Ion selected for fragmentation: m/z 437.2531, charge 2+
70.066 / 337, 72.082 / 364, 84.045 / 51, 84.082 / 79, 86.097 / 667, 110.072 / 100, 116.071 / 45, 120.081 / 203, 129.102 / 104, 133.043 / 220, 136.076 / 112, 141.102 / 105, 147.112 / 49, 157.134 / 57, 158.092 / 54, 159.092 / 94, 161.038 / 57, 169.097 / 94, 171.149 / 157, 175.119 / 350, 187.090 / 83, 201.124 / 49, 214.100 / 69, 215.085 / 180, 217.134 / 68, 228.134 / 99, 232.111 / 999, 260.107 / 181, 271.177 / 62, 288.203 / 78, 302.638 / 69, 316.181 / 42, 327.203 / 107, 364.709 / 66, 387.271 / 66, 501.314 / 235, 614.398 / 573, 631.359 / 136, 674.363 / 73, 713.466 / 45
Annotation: immonium V = 72.082 | immonium L/I = 86.097 | a1 = 133.043 | y1-NH3 = 158.092 | y1 = 175.119 | int(LN) = 228.134 | a2 = 232.111 | b2 = 260.107 | y2-NH3 = 271.177 | y2 = 288.203 | int(VLN) = 327.203 | y3 = 387.271 | y4 = 501.314 | y5 = 614.398 | y6 = 713.466
Hits:
- C[Carbamidomethyl]VLNVLR (near certain)
PTMs: carbamidomethylation on C1
Molecular formula: C37H68N12O10S
Precursor error: +1.6 ppm
Explained intensity: 62%
From protein: carnosine N-methyltransferase (EmuJ_001133300, A0A068YJY9)
Position in protein: 360-366
Stretches of unproven order: none

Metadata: Species of origin: Echinococcus multilocularis. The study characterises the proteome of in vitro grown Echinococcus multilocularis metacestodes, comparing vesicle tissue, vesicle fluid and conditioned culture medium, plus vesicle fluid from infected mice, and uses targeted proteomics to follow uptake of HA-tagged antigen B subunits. Sample details: material: metacestode vesicle tissue; method: nanoLC C18, Q Exactive, data-dependent label-free. Proteolytic enzyme: trypsin. Fragmentation used: HCD.